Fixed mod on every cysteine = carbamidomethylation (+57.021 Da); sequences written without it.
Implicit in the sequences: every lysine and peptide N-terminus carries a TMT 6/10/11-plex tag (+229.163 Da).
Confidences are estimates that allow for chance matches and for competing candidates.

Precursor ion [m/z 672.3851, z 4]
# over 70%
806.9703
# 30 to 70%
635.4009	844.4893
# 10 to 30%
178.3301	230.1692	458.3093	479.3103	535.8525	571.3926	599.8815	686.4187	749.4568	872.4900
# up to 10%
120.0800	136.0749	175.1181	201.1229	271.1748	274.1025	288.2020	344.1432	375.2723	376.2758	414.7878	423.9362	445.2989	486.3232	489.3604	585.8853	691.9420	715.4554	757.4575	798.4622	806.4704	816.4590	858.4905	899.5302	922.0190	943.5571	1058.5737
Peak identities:
y1	175.12
cleaved tag	230.17
y2-NH3	271.17
internal SAD	274.10
y2	288.20
internal LDD	344.14
b3++	414.79
y4	458.31
b4++	479.31
internal QK	486.32
b5++	535.85
y5	571.39
b6++	599.88
b7++	635.40
y6	686.42
b8++	691.94
b9++	749.46
y7	757.46
b10-NH3++	798.46
b10++	806.97
y8	844.49
b11++	872.49
b12++	922.02
y9	943.56
b15++	1058.57
Candidate: IQKELQALDDMVSADIGILR
Reliability: 99%
Modifications: only the fixed ones; Matched intensity: 84%; Bond coverage: 16 of 19; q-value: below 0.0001; Taxon: Homo sapiens

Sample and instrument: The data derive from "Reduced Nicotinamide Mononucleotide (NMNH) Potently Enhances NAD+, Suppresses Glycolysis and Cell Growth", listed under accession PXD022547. Species sampled: Homo sapiens. The sample: material: cultured cells. The enzyme used for digestion was trypsin. Acquisition details: instrument Orbitrap Fusion Lumos, fragmentation HCD.